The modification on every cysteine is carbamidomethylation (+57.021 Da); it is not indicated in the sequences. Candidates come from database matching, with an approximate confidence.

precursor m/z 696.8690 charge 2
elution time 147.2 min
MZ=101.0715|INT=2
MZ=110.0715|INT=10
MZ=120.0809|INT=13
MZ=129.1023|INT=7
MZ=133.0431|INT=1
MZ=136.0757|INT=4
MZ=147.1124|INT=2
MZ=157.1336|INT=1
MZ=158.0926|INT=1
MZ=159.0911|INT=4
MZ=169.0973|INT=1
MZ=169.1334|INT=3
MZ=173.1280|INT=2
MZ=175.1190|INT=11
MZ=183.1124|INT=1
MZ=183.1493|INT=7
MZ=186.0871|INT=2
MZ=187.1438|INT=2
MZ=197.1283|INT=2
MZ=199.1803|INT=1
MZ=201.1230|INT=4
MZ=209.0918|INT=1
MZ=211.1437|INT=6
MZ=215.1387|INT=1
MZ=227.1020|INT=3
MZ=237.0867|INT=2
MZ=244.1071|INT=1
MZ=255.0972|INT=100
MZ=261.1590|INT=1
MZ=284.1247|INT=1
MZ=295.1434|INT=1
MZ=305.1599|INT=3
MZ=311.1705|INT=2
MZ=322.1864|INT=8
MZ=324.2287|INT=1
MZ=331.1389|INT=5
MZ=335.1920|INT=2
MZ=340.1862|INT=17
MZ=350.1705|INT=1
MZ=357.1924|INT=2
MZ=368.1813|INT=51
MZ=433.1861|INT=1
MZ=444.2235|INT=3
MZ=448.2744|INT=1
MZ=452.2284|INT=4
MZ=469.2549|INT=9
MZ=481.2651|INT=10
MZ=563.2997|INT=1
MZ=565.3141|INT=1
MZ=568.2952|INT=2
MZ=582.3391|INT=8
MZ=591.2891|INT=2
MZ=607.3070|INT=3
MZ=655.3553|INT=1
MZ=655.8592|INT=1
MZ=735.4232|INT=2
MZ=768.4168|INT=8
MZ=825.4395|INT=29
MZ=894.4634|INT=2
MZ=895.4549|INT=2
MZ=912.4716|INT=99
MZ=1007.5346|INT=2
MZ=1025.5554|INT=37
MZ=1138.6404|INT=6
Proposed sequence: [+27.9949]-EPLISGWLFFR
Probability: 90%
Modifications: formylation on the N-terminus | Molecular formula: C69H97N15O16 | Theoretical neutral mass: 1391.7238 Da | Error: -0.2 ppm | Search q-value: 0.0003 | Precursor neutral mass: 1391.723 Da | Order not shown by the fragments: E1-P2
Ions assigned: 120.08 -> F immonium, 158.09 -> y1-NH3, 159.09 -> W immonium, 173.13 -> internal-IS-CO, 175.12 -> y1, 183.11 -> internal-IS-H2O, 183.15 -> internal-PL-CO, 201.12 -> internal-IS, 211.14 -> internal-PL, 227.10 -> a2, 237.09 -> b2-H2O, 244.11 -> internal-GW, 255.10 -> b2, 261.16 -> internal-LF, 295.14 -> internal-FF, 305.16 -> y2-NH3, 322.19 -> y2, 324.23 -> internal-PLI, 331.14 -> internal-SGW, 340.19 -> a3, 350.17 -> b3-H2O, 357.19 -> internal-GWL, 368.18 -> b3, 444.22 -> internal-ISGW, 452.23 -> y3-NH3, 469.25 -> y3, 481.27 -> b4, 565.31 -> y4-NH3, 568.30 -> b5, 582.34 -> y4, 607.31 -> b6-H2O, 768.42 -> y5, 825.44 -> y6, 894.46 -> y7-H2O, 912.47 -> y7, 1025.56 -> y8, 1138.64 -> y9

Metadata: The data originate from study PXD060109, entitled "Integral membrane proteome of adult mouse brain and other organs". The sample analysed here came from Mus musculus. Sample details: genotype: wild type; material: heart; extract: integral membrane fraction (carbonate-extracted); time: adult. The peptides result from digestion with trypsin.